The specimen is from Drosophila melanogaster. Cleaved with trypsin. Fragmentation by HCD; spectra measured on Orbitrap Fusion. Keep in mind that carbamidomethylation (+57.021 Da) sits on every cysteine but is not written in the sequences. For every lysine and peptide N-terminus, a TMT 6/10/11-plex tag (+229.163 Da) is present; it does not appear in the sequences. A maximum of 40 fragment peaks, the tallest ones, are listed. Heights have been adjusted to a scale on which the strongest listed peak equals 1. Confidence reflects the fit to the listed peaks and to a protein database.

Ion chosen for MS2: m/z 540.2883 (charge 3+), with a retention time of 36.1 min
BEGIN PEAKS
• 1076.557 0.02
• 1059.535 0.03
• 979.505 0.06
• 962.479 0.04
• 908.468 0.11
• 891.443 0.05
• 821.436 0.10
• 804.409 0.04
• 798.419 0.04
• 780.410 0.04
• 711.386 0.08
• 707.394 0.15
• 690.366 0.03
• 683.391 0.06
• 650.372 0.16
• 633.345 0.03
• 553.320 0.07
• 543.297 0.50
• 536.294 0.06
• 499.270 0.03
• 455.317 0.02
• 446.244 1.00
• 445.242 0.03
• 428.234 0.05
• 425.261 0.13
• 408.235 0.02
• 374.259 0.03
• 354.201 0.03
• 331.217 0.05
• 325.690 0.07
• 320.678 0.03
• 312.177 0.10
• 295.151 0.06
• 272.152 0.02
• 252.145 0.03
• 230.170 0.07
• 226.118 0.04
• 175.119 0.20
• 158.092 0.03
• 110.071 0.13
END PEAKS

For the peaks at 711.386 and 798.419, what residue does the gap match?
The gap amounts to 87.033; the matching residue is serine (S) at residue mass 87.032.

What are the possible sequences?
TDPPASNGPQLHR
Posterior probability: 0.99

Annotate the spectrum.
110.071 = imm H, 158.092 = y1-NH3, 175.119 = y1, 226.118 = internal-PQ, 230.170 = whole tag, 295.151 = y2-NH3, 312.177 = y2, 325.690 = y5 2+, 331.217 = b1, 354.201 = y6 2+, 408.235 = y3-NH3, 425.261 = y3, 428.234 = b2-H2O, 446.244 = b2, 536.294 = y4-NH3, 543.297 = b3, 553.320 = y4, 633.345 = y5-NH3, 650.372 = y5, 683.391 = a5, 690.366 = y6-NH3, 707.394 = y6, 711.386 = b5, 780.410 = b6-H2O, 798.419 = b6, 804.409 = y7-NH3, 821.436 = y7, 891.443 = y8-NH3, 908.468 = y8, 962.479 = y9-NH3, 979.505 = y9, 1059.535 = y10-NH3, 1076.557 = y10

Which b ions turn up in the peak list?
b1, b2, b3, b5 and b6.

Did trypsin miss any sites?
None were missed.